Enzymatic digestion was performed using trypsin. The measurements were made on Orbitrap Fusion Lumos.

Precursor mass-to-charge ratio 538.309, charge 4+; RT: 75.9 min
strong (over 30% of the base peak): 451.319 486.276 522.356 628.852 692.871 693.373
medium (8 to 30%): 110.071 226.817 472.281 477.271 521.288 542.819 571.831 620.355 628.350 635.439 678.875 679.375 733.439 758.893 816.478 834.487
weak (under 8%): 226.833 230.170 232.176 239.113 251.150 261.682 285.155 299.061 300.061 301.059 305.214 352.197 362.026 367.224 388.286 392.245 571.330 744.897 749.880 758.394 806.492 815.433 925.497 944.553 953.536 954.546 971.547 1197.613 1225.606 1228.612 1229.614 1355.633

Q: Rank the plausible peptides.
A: (+304.21)-SEVLTHIGNEMLAK(+304.21) [almost certain, 99%]

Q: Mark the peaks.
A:
451.319  y1+
522.356  y2+
261.682  y2++
635.439  y3+
392.245  b1+
521.288  b2+
620.355  b3+
733.439  b4+
834.487  b5+
971.547  b6+
486.276  b6++
542.819  b7++
571.330  b8++
628.350  b9++
692.871  b10++
758.394  b11++
816.478  b5-H2O+
953.536  b6-H2O+
477.271  b6-H2O++
749.880  b11-NH3++
806.492  a5+
239.113  int TH
251.150  int HI
285.155  int IGN
352.197  int LTH
110.071  immonium H
305.214  tag ion
628.852  b9++ 13C
954.546  b6-H2O+ 13C